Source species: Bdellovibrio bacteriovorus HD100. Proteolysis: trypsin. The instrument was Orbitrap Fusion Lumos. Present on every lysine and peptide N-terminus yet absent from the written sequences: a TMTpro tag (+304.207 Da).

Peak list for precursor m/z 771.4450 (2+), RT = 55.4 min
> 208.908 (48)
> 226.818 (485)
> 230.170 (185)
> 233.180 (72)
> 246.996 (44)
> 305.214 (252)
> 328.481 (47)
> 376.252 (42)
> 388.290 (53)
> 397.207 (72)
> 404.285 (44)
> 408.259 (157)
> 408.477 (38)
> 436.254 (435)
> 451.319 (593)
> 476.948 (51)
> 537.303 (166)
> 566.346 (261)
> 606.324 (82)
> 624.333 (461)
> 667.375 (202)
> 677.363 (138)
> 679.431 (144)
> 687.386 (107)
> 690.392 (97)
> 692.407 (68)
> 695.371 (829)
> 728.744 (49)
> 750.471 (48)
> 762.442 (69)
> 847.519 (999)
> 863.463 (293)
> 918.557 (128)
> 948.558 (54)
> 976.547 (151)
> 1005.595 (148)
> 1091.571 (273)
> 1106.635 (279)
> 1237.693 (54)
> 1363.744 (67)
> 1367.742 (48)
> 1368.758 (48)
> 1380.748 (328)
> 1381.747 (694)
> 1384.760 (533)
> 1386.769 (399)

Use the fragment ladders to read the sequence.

Precursor record: m/z 771.4450 | charge 2+ | neutral mass 1540.875 Da.

In the y series, reading runs from the C-terminus and begins at water plus a proton (19.018):
y1 451.319: +432.301 = K(+304.21)
y2 566.346: +115.027 = D
y3 679.431: +113.085 = L/I
y4 750.471: +71.040 = A
y5 847.519: +97.048 = P
y6 918.557: +71.038 = A
y7 1005.595: +87.038 = S
y8 1106.635: +101.040 = T
Going from the last y ion to the whole peptide (MH+): 435.25 = M with the terminal +304.21

b ions, from the N-terminus, starting at a proton (1.007):
b1 436.254: +435.247 = M with the terminal +304.21
b2 537.303: +101.049 = T
b3 624.333: +87.030 = S
b4 695.371: +71.038 = A
b6 863.463: +168.092 = a mass that would fit A + P
b7 976.547: +113.084 = L/I
b8 1091.571: +115.024 = D
From the last b ion to the whole peptide (MH+ - H2O): 432.30 = K(+304.21)

Match: MTSAPAIDK, calculated mass 1540.878 Da. The masses do not tell L from I, so that choice is not read from the ladders.

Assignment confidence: very strong
Assigned peaks: 847.519 -> y5, 695.371 -> b4, 451.319 -> y1, 624.333 -> b3, 436.254 -> b1, 863.463 -> b6, 1106.635 -> y8, 1091.571 -> b8, 566.346 -> y2, 305.214 -> tag ion, 667.375 -> a4, 537.303 -> b2, 408.259 -> a1, 976.547 -> b7, 1005.595 -> y7, 679.431 -> y3, 677.363 -> b4-18, 918.557 -> y6, 606.324 -> b3-18, 397.207 -> int(PAID), 762.442 -> parent-18^2+, 750.471 -> y4